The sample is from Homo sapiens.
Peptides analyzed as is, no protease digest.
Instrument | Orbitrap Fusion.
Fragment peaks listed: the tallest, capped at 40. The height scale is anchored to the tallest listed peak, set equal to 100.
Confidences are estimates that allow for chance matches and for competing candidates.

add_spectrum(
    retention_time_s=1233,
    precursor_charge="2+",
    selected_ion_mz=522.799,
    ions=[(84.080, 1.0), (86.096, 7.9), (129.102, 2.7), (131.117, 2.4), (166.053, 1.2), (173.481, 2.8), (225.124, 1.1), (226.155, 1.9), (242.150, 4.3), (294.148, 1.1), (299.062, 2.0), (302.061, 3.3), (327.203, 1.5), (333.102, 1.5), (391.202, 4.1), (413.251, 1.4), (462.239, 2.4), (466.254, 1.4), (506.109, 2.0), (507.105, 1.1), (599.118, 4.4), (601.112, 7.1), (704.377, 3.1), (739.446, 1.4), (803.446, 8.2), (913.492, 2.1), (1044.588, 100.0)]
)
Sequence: IQVNKAPKM[+15.9949]
Reliability: very strong, 99%
Modifications: oxidation on M9
Elemental formula: C45H81N13O13S
Monoisotopic mass: 1043.5798 Da
Backbone bonds with an ion: 7 of 8
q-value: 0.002
Species: Homo sapiens
Order taken from the database: N4-K5
Assigned peaks:
m/z 84.080: imm K-NH3
m/z 86.096: imm L/I
m/z 166.053: y_1
m/z 225.124: b_2-NH3
m/z 242.150: b_2
m/z 294.148: y_2
m/z 327.203: y_3-CH4SO
m/z 391.202: y_3
m/z 413.251: int(VNKA)
m/z 462.239: y_4
m/z 466.254: y_8^2+
m/z 704.377: y_6
m/z 739.446: y_7-CH4SO
m/z 803.446: y_7
m/z 1044.588: parent